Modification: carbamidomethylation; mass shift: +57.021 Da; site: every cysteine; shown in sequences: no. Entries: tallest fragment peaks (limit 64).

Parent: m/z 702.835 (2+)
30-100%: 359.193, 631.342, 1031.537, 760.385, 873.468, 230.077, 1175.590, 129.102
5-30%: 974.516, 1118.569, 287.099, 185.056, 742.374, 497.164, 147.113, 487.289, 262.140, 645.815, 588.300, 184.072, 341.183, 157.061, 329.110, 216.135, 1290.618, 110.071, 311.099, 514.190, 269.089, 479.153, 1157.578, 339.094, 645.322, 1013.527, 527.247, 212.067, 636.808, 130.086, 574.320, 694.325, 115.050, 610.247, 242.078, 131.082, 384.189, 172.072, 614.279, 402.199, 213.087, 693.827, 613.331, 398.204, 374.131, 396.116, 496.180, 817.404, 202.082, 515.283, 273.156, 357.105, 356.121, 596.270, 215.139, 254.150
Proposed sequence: NN[Deamidated]GSGTLEGSKPDK
How sure: 0.98
Modified residues: deamidation on N2
Theoretical neutral mass: 1403.6529 Da
Share of listed intensity explained: 78%
Backbone bonds with an ion: 13 of 13
Precursor neutral mass: 1403.655 Da
Residues whose order the peaks leave open: none
Peaks accounted for:
mz,ion
359.19,y3
631.34,y6
1031.54,y10
760.39,y7
873.47,y8
230.08,b2
1175.59,y12
129.10,y1-H2O
974.52,y9
1118.57,y11
287.10,b3
742.37,y7-H2O
147.11,y1
487.29,y4
262.14,y2
645.82,y13 2+
588.30,y12 2+
341.18,y3-H2O
216.14,internal SK
1290.62,y13
514.19,b6-H2O
269.09,b3-H2O
1157.58,y12-H2O
1013.53,y10-H2O
212.07,b2-H2O
636.81,y13-H2O 2+
130.09,y1-NH3
574.32,y5
694.33,precursor-NH3 2+
402.20,internal EGSK
213.09,internal PD
693.83,precursor-H2O 2+
613.33,y6-H2O
374.13,b4
202.08,a2
273.16,internal GSK
357.11,b4-NH3
356.12,b4-H2O
215.14,internal TL

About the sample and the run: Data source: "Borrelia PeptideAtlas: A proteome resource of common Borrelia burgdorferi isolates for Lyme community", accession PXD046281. The sample under study is from Borreliella burgdorferi.